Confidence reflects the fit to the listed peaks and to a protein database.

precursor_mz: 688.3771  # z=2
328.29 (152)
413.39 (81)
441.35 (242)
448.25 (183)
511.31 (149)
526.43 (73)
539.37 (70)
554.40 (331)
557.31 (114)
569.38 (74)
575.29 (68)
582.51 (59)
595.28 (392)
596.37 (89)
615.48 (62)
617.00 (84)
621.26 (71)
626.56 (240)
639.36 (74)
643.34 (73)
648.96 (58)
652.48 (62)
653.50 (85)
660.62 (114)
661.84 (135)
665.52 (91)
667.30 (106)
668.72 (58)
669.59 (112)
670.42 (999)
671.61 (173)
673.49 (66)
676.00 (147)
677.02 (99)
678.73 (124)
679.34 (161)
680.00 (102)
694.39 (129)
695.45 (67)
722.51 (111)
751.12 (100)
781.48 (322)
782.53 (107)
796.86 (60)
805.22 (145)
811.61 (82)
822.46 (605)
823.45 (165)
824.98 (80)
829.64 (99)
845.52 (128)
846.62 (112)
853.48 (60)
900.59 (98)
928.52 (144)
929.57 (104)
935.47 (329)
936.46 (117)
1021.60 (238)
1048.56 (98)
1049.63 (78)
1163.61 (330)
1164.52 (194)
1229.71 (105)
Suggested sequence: VIDLLQVFDDAK
Match confidence: secure
Runners-up: none
Modifications: none | Chemical formula: C63H102N14O20 | Error: +0.1 ppm | Share of listed intensity explained: 51% | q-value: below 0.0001 | Stretches of unproven order: V1-I2, D9-A11
Annotated peaks: 328.29 = b3, 413.39 = a4, 441.35 = b4, 448.25 = y4, 526.43 = a5, 554.40 = b5, 582.51 = y10 2+, 595.28 = y5, 596.37 = y5 iso1, 665.52 = b6-NH3, 679.34 = precursor-H2O 2+, 694.39 = y6, 695.45 = y6 iso1, 781.48 = b7, 782.53 = b7 iso1, 822.46 = y7, 823.45 = y7 iso1, 900.59 = a8, 928.52 = b8, 929.57 = b8 iso1, 935.47 = y8, 936.46 = y8 iso1, 1048.56 = y9, 1049.63 = y9 iso1, 1163.61 = y10, 1164.52 = y10 iso1, 1229.71 = b11

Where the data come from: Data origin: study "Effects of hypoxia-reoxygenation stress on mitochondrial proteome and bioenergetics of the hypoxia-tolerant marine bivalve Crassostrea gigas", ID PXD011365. Source species: Magallana gigas. Proteolysis: trypsin. Fragment masses are of low resolution, good to about 0.5 m/z.